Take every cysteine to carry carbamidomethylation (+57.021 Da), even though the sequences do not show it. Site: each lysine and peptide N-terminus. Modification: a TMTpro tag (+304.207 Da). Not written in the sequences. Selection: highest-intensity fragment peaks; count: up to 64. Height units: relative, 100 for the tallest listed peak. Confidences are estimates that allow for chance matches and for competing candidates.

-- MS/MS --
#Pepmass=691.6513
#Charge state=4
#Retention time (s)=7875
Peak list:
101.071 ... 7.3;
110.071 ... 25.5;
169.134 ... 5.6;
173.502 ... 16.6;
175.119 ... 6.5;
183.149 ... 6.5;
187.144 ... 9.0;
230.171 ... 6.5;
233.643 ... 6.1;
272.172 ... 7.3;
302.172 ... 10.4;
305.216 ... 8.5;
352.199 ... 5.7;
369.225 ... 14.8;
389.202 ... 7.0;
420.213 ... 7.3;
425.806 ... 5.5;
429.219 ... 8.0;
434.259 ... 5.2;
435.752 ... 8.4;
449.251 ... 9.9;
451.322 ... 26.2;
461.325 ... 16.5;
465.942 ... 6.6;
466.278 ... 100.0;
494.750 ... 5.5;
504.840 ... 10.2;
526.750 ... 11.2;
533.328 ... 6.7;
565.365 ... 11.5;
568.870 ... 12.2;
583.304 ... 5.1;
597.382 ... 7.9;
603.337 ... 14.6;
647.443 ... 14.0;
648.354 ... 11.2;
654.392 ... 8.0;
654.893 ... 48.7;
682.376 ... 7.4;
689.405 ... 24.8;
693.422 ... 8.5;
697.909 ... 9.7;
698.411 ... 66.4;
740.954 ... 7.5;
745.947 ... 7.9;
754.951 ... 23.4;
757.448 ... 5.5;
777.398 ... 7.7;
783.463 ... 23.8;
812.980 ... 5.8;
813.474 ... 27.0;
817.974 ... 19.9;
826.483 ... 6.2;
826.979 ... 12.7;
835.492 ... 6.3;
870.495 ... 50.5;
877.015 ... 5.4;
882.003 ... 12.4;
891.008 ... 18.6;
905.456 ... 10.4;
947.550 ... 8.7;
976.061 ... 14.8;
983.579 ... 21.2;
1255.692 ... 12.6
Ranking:
  KLASQGDSIGSQLGPIHPPPR [confident, 99%]
Calculated mass: 2762.5688 Da | Error: +2.6 ppm | Backbone bonds with an ion: 18 of 20 | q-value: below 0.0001 | Source protein: Far upstream element-binding protein 2 (Khsrp, Q3U0V1) | Position in protein: 123-143 | Observed mass: 2762.576 Da | Order not fixed by the main ion series: K1-L2, P15-I16
Assigned peaks:
101.071	imm. Q
110.071	imm. H
175.119	y1+
233.643	y4++
272.172	y2+
302.172	y5++
305.216	whole tag
352.199	y3-NH3+
369.225	y3+
425.806	b2++
435.752	y8++
449.251	y4-NH3+
461.325	b3++
466.278	y4+
504.840	b4++
568.870	b5++
597.382	b6++
603.337	y5+
654.893	b7++
689.405	b8-H2O++
698.411	b8++
745.947	b9-H2O++
754.951	b9++
783.463	b10++
813.474	y7+
817.974	b11-H2O++
826.979	b11++
870.495	y8+
882.003	b12-H2O++
891.008	b12++
947.550	b13++
976.061	b14++
983.579	y9+
1255.692	y12+

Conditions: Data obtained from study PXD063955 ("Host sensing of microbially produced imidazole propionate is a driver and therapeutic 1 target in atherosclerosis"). The analysed material came from Mus musculus. Digested with trypsin. MS2 spectra: HCD, acquired on Orbitrap Fusion.